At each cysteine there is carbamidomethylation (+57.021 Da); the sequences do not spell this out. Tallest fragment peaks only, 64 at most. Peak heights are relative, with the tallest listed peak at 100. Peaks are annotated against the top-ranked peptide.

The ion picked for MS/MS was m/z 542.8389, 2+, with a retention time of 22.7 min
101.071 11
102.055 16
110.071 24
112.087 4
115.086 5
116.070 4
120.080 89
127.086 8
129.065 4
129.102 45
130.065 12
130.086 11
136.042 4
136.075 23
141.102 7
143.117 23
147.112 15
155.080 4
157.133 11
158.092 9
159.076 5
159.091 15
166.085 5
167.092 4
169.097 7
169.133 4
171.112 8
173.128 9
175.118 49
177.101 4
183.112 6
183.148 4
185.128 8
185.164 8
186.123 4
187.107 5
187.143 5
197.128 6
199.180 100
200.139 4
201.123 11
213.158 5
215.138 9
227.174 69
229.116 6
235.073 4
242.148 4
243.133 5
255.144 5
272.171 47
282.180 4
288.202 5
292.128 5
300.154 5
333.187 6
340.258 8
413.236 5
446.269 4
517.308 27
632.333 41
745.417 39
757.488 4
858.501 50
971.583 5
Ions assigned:
y1 +R	175.118
y3 +GT	333.187
y4 +L	446.269
y5 +A	517.308
y6 +D	632.333
y7 +I	745.417
y8 +L	858.501
y9 +L	971.583
b2 +LL	227.174
b3 +L	340.258
y1-NH3	158.092
a2	199.180
internal LG-CO	143.117
internal AL-CO	157.133
internal GT	159.076
internal LG	171.112
internal AL	185.128
internal ID-CO	201.123
internal ID	229.116
internal ALG	242.148
internal IDA	300.154
internal LIDA	413.236
imm(R-NH3)	112.087
Match: LLLIDALGTR - 0.99
Modified residues: none
Precursor error: -1.8 ppm
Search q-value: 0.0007
Observed mass: 1083.663 Da

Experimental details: Digestion protease: trypsin. Spectra from Q Exactive HF, fragmentation method HCD.